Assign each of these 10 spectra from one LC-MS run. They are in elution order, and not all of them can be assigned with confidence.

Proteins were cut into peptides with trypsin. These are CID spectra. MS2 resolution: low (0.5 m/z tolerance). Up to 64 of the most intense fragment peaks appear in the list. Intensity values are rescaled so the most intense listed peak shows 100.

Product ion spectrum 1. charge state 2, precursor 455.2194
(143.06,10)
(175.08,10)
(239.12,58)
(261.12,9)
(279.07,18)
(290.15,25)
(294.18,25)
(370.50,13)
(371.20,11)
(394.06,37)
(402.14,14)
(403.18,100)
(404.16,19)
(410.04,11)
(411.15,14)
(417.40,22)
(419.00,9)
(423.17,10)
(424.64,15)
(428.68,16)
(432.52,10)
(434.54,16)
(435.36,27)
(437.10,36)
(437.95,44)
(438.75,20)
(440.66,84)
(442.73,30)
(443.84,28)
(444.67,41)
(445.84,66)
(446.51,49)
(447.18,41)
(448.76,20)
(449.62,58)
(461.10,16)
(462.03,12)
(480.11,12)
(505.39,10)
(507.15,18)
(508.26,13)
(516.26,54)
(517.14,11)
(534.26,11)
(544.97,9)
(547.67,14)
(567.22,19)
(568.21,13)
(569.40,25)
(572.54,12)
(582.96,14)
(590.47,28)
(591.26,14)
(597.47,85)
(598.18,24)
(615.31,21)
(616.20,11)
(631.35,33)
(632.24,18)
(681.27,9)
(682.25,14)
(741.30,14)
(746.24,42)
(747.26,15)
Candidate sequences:
* YDDIVER: 70%
Identified fragments:
(143.06,10) n/a
(175.08,10) y(1)+
(239.12,58) n/a
(261.12,9) b(2)-H2O+
(279.07,18) b(2)+
(290.15,25) n/a
(294.18,25) n/a
(370.50,13) n/a
(371.20,11) n/a
(394.06,37) b(3)+
(402.14,14) n/a
(403.18,100) y(3)+
(404.16,19) y(3)+ 13C
(410.04,11) n/a
(411.15,14) n/a
(417.40,22) n/a
(419.00,9) n/a
(423.17,10) n/a
(424.64,15) n/a
(428.68,16) n/a
(432.52,10) n/a
(434.54,16) n/a
(435.36,27) n/a
(437.10,36) n/a
(437.95,44) n/a
(438.75,20) n/a
(440.66,84) n/a
(442.73,30) n/a
(443.84,28) n/a
(444.67,41) n/a
(445.84,66) parent-H2O++
(446.51,49) n/a
(447.18,41) parent-NH3++
(448.76,20) n/a
(449.62,58) n/a
(461.10,16) n/a
(462.03,12) n/a
(480.11,12) n/a
(505.39,10) n/a
(507.15,18) b(4)+
(508.26,13) n/a
(516.26,54) y(4)+
(517.14,11) y(4)+ 13C
(534.26,11) n/a
(544.97,9) n/a
(547.67,14) n/a
(567.22,19) n/a
(568.21,13) n/a
(569.40,25) n/a
(572.54,12) n/a
(582.96,14) n/a
(590.47,28) n/a
(591.26,14) n/a
(597.47,85) n/a
(598.18,24) n/a
(615.31,21) n/a
(616.20,11) n/a
(631.35,33) y(5)+
(632.24,18) y(5)+ 13C
(681.27,9) n/a
(682.25,14) n/a
(741.30,14) n/a
(746.24,42) y(6)+
(747.26,15) y(6)+ 13C

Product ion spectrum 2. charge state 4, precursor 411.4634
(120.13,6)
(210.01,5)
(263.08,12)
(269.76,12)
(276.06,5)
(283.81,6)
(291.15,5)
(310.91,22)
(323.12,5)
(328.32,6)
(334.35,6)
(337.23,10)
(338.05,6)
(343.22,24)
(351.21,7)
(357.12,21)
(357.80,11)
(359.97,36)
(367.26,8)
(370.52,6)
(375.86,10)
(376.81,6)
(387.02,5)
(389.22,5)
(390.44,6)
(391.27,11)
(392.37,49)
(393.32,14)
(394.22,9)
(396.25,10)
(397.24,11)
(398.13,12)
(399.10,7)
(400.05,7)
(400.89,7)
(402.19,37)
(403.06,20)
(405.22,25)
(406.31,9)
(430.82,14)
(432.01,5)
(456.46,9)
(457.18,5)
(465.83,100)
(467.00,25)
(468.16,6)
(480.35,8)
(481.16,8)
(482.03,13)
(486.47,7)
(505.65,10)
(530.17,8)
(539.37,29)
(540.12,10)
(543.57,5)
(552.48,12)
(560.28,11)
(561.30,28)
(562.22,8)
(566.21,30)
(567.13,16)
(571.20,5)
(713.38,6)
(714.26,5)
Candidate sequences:
* VHTEVFFSDGHVLR: 90%
Explained intensity: 35% | Cleavages seen: 4 of 13
Identified fragments:
(120.13,6) Imm-F
(210.01,5) n/a
(263.08,12) n/a
(269.76,12) n/a
(276.06,5) n/a
(283.81,6) n/a
(291.15,5) n/a
(310.91,22) n/a
(323.12,5) n/a
(328.32,6) n/a
(334.35,6) n/a
(337.23,10) n/a
(338.05,6) n/a
(343.22,24) n/a
(351.21,7) n/a
(357.12,21) b(6)++
(357.80,11) n/a
(359.97,36) y(9)+++
(367.26,8) n/a
(370.52,6) n/a
(375.86,10) n/a
(376.81,6) n/a
(387.02,5) n/a
(389.22,5) n/a
(390.44,6) n/a
(391.27,11) n/a
(392.37,49) y(7)++
(393.32,14) n/a
(394.22,9) n/a
(396.25,10) n/a
(397.24,11) n/a
(398.13,12) n/a
(399.10,7) n/a
(400.05,7) n/a
(400.89,7) n/a
(402.19,37) n/a
(403.06,20) n/a
(405.22,25) n/a
(406.31,9) n/a
(430.82,14) b(7)++
(432.01,5) n/a
(456.46,9) n/a
(457.18,5) n/a
(465.83,100) y(8)++
(467.00,25) n/a
(468.16,6) n/a
(480.35,8) n/a
(481.16,8) n/a
(482.03,13) n/a
(486.47,7) n/a
(505.65,10) n/a
(530.17,8) n/a
(539.37,29) y(9)++
(540.12,10) n/a
(543.57,5) n/a
(552.48,12) n/a
(560.28,11) b(10)++
(561.30,28) n/a
(562.22,8) n/a
(566.21,30) b(5)+
(567.13,16) n/a
(571.20,5) n/a
(713.38,6) b(6)+
(714.26,5) n/a

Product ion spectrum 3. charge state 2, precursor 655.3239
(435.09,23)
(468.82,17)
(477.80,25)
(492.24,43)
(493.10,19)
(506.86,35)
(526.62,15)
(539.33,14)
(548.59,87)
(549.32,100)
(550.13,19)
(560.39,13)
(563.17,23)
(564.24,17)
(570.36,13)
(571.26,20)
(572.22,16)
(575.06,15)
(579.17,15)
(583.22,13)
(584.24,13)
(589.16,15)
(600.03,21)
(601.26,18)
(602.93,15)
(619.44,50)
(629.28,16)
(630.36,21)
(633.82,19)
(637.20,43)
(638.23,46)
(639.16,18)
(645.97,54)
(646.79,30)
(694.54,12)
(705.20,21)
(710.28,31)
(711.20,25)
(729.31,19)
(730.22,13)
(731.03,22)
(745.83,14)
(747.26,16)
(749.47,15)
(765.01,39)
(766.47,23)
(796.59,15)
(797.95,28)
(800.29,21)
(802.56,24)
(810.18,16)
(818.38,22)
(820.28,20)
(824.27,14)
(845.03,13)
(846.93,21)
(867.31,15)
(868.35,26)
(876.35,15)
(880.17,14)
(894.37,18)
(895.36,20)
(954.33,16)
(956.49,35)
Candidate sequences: no reliable match

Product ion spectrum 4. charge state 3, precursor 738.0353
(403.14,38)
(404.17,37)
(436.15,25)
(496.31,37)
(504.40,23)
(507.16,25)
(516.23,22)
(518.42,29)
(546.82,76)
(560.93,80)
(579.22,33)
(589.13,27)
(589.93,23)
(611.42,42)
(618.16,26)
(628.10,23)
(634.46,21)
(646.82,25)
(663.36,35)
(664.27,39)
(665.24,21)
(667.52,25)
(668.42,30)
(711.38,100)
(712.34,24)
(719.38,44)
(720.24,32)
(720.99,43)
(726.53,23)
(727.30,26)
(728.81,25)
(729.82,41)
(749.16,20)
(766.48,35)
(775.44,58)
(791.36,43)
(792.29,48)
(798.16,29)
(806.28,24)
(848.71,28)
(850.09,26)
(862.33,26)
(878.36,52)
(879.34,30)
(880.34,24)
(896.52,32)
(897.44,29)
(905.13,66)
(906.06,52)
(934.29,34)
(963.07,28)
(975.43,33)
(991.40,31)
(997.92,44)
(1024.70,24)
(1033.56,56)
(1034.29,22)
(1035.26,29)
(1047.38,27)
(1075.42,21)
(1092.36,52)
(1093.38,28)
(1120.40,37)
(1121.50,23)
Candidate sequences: no peptide assigned

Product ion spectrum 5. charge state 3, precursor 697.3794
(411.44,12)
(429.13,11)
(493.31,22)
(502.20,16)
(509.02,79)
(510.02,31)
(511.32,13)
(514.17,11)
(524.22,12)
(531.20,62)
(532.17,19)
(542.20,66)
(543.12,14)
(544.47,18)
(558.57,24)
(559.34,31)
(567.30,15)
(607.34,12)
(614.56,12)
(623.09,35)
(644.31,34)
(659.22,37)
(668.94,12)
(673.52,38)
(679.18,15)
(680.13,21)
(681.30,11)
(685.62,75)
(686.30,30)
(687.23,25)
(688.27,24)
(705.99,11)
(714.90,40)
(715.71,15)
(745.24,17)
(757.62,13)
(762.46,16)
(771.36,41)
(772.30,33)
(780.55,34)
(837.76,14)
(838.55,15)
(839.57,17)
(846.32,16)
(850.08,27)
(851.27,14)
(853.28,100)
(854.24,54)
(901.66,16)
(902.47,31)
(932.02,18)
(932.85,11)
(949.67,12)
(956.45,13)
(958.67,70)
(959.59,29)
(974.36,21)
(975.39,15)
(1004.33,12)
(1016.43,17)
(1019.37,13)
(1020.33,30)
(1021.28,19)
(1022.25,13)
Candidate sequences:
* DRPFVTSSIIGATTLDQLR: 95%
Explained intensity: 24% | Cleavages seen: 7 of 18
Identified fragments:
(411.44,12) n/a
(429.13,11) n/a
(493.31,22) n/a
(502.20,16) b(9)++
(509.02,79) n/a
(510.02,31) n/a
(511.32,13) n/a
(514.17,11) n/a
(524.22,12) n/a
(531.20,62) y(4)+
(532.17,19) y(4)+ 13C
(542.20,66) n/a
(543.12,14) n/a
(544.47,18) y(10)++
(558.57,24) n/a
(559.34,31) n/a
(567.30,15) n/a
(607.34,12) n/a
(614.56,12) n/a
(623.09,35) b(12)++
(644.31,34) y(5)+
(659.22,37) y(18)+++
(668.94,12) n/a
(673.52,38) b(13)++
(679.18,15) n/a
(680.13,21) n/a
(681.30,11) n/a
(685.62,75) n/a
(686.30,30) n/a
(687.23,25) n/a
(688.27,24) n/a
(705.99,11) n/a
(714.90,40) n/a
(715.71,15) n/a
(745.24,17) y(6)+
(757.62,13) n/a
(762.46,16) n/a
(771.36,41) n/a
(772.30,33) n/a
(780.55,34) b(15)++
(837.76,14) n/a
(838.55,15) n/a
(839.57,17) n/a
(846.32,16) y(7)+
(850.08,27) n/a
(851.27,14) n/a
(853.28,100) n/a
(854.24,54) n/a
(901.66,16) n/a
(902.47,31) n/a
(932.02,18) n/a
(932.85,11) n/a
(949.67,12) n/a
(956.45,13) n/a
(958.67,70) b(18)++
(959.59,29) n/a
(974.36,21) n/a
(975.39,15) n/a
(1004.33,12) n/a
(1016.43,17) n/a
(1019.37,13) n/a
(1020.33,30) n/a
(1021.28,19) n/a
(1022.25,13) n/a

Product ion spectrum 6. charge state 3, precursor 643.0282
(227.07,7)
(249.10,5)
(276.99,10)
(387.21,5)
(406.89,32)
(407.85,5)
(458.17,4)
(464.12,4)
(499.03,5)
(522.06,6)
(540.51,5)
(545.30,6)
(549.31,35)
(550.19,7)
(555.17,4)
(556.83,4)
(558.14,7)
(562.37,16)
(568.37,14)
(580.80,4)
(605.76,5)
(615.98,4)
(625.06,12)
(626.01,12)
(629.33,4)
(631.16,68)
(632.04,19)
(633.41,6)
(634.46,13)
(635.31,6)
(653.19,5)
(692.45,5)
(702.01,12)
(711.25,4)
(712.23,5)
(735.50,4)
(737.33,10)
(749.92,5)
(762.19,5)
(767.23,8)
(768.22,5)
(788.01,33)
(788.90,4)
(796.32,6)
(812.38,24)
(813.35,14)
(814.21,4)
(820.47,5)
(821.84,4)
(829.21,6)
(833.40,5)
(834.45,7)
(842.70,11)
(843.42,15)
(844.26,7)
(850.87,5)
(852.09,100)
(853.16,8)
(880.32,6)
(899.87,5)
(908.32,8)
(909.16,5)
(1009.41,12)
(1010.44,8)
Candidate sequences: not identified

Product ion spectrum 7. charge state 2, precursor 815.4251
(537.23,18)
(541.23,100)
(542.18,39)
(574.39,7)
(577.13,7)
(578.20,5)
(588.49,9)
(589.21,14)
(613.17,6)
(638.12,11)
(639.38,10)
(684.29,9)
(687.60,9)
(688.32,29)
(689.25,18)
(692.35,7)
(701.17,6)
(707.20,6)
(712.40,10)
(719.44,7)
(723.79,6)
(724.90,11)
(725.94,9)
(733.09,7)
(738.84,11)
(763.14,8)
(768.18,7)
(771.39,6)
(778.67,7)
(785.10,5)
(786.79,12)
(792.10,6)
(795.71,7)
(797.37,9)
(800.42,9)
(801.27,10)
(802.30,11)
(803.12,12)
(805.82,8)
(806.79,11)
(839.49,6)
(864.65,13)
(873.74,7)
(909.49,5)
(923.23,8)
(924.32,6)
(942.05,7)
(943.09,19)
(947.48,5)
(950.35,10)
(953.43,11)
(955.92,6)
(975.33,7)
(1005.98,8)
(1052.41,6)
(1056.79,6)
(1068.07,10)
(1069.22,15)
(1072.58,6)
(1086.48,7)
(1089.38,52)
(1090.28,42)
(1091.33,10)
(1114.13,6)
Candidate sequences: unknown

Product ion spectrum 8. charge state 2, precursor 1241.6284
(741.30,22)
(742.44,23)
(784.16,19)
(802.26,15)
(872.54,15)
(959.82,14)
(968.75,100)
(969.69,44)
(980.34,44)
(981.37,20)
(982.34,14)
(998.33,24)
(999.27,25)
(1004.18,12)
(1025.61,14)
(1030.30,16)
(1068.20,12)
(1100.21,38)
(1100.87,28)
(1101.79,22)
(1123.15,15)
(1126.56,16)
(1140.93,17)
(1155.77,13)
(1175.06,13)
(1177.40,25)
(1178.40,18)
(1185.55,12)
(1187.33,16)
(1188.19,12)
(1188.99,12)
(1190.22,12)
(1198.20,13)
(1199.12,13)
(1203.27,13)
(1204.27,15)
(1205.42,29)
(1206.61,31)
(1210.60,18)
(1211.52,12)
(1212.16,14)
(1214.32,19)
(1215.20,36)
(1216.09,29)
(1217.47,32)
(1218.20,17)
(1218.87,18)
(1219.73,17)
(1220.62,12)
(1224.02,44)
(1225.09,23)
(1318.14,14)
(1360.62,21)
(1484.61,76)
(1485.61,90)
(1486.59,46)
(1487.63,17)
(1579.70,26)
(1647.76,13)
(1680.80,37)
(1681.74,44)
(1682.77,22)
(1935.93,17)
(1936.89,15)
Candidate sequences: unassigned

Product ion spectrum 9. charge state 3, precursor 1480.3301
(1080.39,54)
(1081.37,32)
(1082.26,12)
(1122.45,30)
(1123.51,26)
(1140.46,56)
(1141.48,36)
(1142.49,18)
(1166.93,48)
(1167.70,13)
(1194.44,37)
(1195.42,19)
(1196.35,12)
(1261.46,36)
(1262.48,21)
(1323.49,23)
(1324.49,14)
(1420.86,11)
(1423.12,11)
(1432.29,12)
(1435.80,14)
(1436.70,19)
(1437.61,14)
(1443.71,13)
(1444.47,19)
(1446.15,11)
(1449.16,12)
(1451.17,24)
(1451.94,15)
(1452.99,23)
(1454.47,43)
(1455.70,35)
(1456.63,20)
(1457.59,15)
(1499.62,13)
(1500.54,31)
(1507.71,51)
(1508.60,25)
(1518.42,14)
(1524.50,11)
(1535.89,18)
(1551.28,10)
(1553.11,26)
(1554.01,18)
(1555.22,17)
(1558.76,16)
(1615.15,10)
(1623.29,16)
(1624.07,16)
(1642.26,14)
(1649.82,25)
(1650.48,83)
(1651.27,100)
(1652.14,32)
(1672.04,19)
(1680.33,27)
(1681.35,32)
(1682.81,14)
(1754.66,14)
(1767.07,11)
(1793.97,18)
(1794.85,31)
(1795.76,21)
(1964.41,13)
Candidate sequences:
* TFHGAPAEESIPQFDTQQYYSTMQQVMENPQFMAMAER: 60%
Identified fragments:
(1080.39,54) y(9)+
(1081.37,32) y(9)+ 13C
(1082.26,12) n/a
(1122.45,30) b(11)-H2O+
(1123.51,26) b(11)-H2O+ 13C
(1140.46,56) b(11)+
(1141.48,36) b(11)+ 13C
(1142.49,18) n/a
(1166.93,48) n/a
(1167.70,13) n/a
(1194.44,37) y(10)+
(1195.42,19) y(10)+ 13C
(1196.35,12) n/a
(1261.46,36) n/a
(1262.48,21) n/a
(1323.49,23) y(11)+
(1324.49,14) y(11)+ 13C
(1420.86,11) n/a
(1423.12,11) n/a
(1432.29,12) n/a
(1435.80,14) n/a
(1436.70,19) n/a
(1437.61,14) n/a
(1443.71,13) b(25)++
(1444.47,19) n/a
(1446.15,11) n/a
(1449.16,12) n/a
(1451.17,24) n/a
(1451.94,15) n/a
(1452.99,23) n/a
(1454.47,43) y(12)+
(1455.70,35) n/a
(1456.63,20) n/a
(1457.59,15) n/a
(1499.62,13) n/a
(1500.54,31) n/a
(1507.71,51) n/a
(1508.60,25) n/a
(1518.42,14) n/a
(1524.50,11) n/a
(1535.89,18) n/a
(1551.28,10) n/a
(1553.11,26) n/a
(1554.01,18) n/a
(1555.22,17) n/a
(1558.76,16) b(27)++
(1615.15,10) n/a
(1623.29,16) b(28)++
(1624.07,16) n/a
(1642.26,14) n/a
(1649.82,25) n/a
(1650.48,83) y(27)++
(1651.27,100) n/a
(1652.14,32) n/a
(1672.04,19) n/a
(1680.33,27) b(29)++
(1681.35,32) n/a
(1682.81,14) n/a
(1754.66,14) n/a
(1767.07,11) n/a
(1793.97,18) n/a
(1794.85,31) n/a
(1795.76,21) n/a
(1964.41,13) n/a

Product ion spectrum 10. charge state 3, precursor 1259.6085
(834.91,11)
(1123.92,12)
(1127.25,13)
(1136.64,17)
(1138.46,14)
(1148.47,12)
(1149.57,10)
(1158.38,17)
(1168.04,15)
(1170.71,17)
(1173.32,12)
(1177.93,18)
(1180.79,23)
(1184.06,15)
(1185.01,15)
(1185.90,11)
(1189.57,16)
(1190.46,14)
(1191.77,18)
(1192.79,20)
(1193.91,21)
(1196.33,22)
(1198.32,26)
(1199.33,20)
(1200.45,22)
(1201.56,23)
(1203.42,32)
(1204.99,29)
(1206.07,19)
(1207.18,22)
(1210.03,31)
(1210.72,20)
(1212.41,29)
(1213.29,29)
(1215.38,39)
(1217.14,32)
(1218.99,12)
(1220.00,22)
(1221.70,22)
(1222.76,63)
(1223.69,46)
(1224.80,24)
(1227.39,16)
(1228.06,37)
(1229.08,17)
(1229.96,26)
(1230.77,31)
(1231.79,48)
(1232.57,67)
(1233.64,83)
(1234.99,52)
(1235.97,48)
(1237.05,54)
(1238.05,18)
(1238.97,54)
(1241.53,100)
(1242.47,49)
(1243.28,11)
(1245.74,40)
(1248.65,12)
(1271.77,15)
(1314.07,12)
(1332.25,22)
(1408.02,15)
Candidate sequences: not identified